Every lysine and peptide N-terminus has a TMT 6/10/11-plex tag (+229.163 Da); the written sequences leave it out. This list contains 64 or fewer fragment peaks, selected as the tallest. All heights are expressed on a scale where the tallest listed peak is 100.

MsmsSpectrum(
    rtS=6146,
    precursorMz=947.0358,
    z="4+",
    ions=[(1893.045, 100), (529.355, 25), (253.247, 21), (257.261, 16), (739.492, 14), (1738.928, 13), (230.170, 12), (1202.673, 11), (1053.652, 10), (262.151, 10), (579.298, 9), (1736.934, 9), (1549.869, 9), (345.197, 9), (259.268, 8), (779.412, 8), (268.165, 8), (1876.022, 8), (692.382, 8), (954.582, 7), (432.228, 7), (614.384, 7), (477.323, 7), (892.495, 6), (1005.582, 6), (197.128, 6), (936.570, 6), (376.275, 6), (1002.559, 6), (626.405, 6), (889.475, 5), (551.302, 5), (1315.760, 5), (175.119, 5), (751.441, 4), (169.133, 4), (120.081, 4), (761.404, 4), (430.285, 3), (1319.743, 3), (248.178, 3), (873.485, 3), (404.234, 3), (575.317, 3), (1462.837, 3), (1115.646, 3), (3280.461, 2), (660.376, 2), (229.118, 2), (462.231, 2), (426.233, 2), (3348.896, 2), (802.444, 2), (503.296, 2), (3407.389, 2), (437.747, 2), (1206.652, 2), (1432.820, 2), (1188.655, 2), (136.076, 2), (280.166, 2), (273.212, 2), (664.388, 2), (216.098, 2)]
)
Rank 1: SLVPLSQVELLLPVAIGDYSDFFTSLHHTK
Confidence in the match: probable
Modifications: only the fixed ones | Monoisotopic mass: 3784.0857 Da | Mass error: +7.5 ppm | Bond coverage: 10 of 29 | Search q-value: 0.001 | Neutral mass: 3784.114 Da
Ions assigned: y1 376.275, y2 477.323, y3 614.384, y4 751.441, b2 430.285, b3 529.355, b4 626.405, b5 739.492, b7 954.582, b8 1053.652, b7-H2O 936.570, parent++ 1893.045, PVA internal 268.165, PLSQ internal 426.233, imm F 120.081, imm Y 136.076, intact tag 230.170
Apparently also in the isolation window: DSFLSLLSNLIAESR (2+, m/z 947.53): y1 175.119, y2 262.151, b2 432.228, y4 462.231, y5 575.317, b3 579.298, b4 692.382, b5 779.412, y7 802.444, y8 889.475, b6 892.495, y9 1002.559, b7 1005.582, y10 1115.646, y11 1202.673, b9 1206.652, y12 1315.760, b10 1319.743, b11 1432.820

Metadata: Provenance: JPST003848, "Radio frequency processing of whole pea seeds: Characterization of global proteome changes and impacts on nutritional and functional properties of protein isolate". The sample under study is from Lathyrus oleraceus subsp. oleraceus. The sample: material: seed protein isolate. Enzyme: trypsin. Instrument = Q Exactive.